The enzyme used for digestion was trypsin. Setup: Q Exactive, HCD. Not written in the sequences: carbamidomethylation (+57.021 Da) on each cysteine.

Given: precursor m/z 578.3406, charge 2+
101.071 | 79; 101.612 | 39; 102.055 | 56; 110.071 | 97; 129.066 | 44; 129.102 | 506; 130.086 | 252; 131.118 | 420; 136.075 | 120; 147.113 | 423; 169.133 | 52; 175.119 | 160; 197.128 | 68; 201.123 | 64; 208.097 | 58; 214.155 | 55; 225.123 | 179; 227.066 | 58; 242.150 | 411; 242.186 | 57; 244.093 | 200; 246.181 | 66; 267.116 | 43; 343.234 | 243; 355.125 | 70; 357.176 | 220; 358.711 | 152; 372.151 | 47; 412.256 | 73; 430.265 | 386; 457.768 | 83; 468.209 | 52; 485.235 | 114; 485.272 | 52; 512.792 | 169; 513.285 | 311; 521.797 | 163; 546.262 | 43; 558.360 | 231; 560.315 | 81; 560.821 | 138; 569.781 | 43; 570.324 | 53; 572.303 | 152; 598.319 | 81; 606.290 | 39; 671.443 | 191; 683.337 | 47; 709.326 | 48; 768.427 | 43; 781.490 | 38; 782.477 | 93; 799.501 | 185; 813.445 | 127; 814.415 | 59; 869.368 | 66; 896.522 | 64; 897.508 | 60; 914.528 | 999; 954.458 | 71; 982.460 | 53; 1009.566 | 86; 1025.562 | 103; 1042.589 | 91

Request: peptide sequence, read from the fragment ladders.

With a charge of 2+, the precursor at m/z 578.3406 amounts to 1154.667 Da as a neutral molecule.

The y ions, taken from the C-terminus, build up from water plus a proton (19.018):
y1 147.113: +128.095 = K
y2 246.181: +99.068 = V
y3 343.234: +97.053 = P
y4 430.265: +87.031 = S
y5 558.360: +128.095 = K
y6 671.443: +113.083 = L/I
y7 799.501: +128.058 = Q
y8 914.528: +115.027 = D
y9 1042.589: +128.061 = Q
Remaining mass between the last y ion and MH+: 113.08 = L/I

From the N-terminus, the b series, with one proton (1.007) as its origin:
b2 242.150: +241.143 = a gap that could be L/I + Q
b3 357.176: +115.026 = D
b4 485.235: +128.059 = Q
b5 598.319: +113.084 = L/I
b7 813.445: +215.126 = a gap that could be K + S
b9 1009.566: +196.121 = a gap that could be P + V
How far from the last b ion to MH+ minus water? 128.10 = K

With a calculated mass of 1154.666 Da, LQDQLKSPVK is the matched peptide. Telling L from I takes more than these masses.

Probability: 99%
Peak labels:
Imm-Q: 101.07
y1-H2O: 129.10
y1-NH3: 130.09
y1: 147.11
internal PV-CO: 169.13
internal PV: 197.13
a2: 214.16
b2-NH3: 225.12
b2: 242.15
internal LK: 242.19
internal QD: 244.09
y2: 246.18
y3: 343.23
b3: 357.18
internal QDQ: 372.15
y4-H2O: 412.26
y4: 430.27
y8 2+: 457.77
b4-NH3: 468.21
b4: 485.24
internal DQLK: 485.27
y9-H2O 2+: 512.79
y9-NH3 2+: 513.29
y9 2+: 521.80
y5: 558.36
a5: 570.32
b5: 598.32
y6: 671.44
y7-H2O: 781.49
y7-NH3: 782.48
y7: 799.50
b7: 813.45
y8-H2O: 896.52
y8-NH3: 897.51
y8: 914.53
b9: 1009.57
y9-NH3: 1025.56
y9: 1042.59